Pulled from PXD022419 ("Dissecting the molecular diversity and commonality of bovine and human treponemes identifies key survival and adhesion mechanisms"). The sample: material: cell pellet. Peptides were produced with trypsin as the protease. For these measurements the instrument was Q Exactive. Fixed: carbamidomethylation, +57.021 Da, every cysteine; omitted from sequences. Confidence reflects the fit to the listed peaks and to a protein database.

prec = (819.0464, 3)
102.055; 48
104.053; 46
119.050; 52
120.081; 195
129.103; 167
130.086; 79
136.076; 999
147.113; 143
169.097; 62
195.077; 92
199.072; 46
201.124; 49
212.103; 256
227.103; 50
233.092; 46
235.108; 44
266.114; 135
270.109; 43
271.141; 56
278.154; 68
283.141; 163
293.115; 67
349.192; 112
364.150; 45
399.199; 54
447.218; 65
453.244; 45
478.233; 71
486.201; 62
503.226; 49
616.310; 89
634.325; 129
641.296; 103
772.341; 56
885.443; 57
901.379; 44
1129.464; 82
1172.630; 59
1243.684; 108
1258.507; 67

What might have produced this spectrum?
{"QAAYSLISSYLENNEMYEAMK": "99%"}

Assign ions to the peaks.
  102.055 imm E
  104.053 imm M
  129.103 y1-18
  130.086 y1-17
  136.076 imm Y
  147.113 y1
  201.124 int. SL
  235.108 int. AY
  271.141 b3
  278.154 y2
  293.115 int. YE
  349.192 y3
  364.150 int. YEA
  478.233 y4
  503.226 b5-18
  616.310 b6-18
  634.325 b6
  641.296 y5
  772.341 y6
  901.379 y7
  1129.464 y9
  1258.507 y10

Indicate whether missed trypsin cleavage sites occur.
No missed sites.

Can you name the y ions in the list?
y1, y2, y3, y4, y5, y6, y7, y9 and y10.